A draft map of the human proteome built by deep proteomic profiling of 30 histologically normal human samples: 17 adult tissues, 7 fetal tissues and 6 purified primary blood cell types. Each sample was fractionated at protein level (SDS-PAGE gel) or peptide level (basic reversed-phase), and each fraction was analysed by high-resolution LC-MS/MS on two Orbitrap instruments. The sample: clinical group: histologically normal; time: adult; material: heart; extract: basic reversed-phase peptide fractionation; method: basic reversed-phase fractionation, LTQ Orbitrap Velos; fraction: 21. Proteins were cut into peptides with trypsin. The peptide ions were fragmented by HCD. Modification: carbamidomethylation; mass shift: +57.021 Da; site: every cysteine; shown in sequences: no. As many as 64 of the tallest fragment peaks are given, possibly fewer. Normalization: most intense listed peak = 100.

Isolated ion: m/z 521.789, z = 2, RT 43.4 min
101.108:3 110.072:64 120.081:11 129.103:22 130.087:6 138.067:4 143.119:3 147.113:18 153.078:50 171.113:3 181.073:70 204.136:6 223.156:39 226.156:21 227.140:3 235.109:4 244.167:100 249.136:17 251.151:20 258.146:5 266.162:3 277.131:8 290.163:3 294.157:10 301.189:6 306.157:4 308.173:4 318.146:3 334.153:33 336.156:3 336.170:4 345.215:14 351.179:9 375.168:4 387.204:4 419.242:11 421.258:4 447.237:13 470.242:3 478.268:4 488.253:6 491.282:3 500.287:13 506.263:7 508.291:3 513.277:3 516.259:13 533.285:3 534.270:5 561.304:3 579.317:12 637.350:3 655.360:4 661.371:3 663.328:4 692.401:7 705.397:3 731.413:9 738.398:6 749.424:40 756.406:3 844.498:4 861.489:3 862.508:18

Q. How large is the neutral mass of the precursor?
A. 1041.563 Da, which is the difference m/z − 1.00728 multiplied by 2.

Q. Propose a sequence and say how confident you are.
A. [Carbamyl]-HIGISFTPK (0.99)

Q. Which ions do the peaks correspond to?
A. 147.113 [y_1]; 244.167 [y_2]; 345.215 [y_3]; 579.317 [y_5]; 290.163 [y_5 2+]; 692.401 [y_6]; 749.424 [y_7]; 862.508 [y_8]; 181.073 [b_1]; 294.157 [b_2]; 351.179 [b_3]; 129.103 [y_1-H2O]; 130.087 [y_1-NH3]; 226.156 [y_2-H2O]; 227.140 [y_2-NH3]; 561.304 [y_5-H2O]; 731.413 [y_7-H2O]; 844.498 [y_8-H2O]; 533.285 [b_5-H2O]; 153.078 [a_1]; 266.162 [a_2]; 513.277 [precursor-NH3 2+]; 143.119 [internal IG-CO]; 171.113 [internal IG]; 235.109 [internal SF]; 258.146 [internal GIS]; 318.146 [internal SFT-H2O]; 336.156 [internal SFT]; 101.108 [imm. K]; 110.072 [imm. H]; 120.081 [imm. F]